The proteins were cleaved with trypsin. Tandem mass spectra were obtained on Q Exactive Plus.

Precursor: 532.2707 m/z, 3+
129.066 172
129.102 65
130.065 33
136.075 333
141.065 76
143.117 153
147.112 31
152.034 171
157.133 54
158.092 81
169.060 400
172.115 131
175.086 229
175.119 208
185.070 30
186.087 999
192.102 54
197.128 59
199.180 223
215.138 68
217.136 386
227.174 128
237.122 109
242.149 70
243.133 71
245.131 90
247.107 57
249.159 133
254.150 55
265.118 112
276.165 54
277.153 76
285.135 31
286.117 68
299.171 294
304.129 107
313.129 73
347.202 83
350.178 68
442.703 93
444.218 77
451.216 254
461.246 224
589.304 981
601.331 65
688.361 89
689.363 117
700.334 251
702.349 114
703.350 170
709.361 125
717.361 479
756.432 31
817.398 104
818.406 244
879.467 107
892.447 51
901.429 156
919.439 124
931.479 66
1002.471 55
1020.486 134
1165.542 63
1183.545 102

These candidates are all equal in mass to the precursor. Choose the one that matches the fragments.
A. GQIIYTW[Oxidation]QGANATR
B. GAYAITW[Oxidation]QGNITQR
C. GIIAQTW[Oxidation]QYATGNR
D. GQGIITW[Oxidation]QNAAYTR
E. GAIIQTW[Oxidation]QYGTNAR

It's A: GQIIYTW[Oxidation]QGANATR. Ion types: b and y; matched: 11 for A, 3 for B, 1 for C, 3 for D and 4 for E.

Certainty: strong
Peak assignments: 129.066 GA internal; 136.075 imm(Y); 158.092 a2; 169.060 b2-NH3; 175.119 y1; 186.087 b2; 199.180 II-CO internal; 227.174 II internal; 237.122 YT-CO internal; 242.149 QI internal; 247.107 YT-H2O internal; 249.159 IY-CO internal; 265.118 YT internal; 276.165 y2; 277.153 IY internal; 286.117 TW[Oxidation]-H2O internal; 299.171 b3; 304.129 TW[Oxidation] internal; 347.202 y3; 350.178 y7-H2O(2+); 444.218 y4-NH3; 451.216 y8-H2O(2+); 461.246 y4; 589.304 y6; 700.334 y7-NH3; 717.361 y7; 901.429 y8-H2O; 919.439 y8; 1002.471 y9-H2O; 1020.486 y9; 1165.542 y10-H2O; 1183.545 y10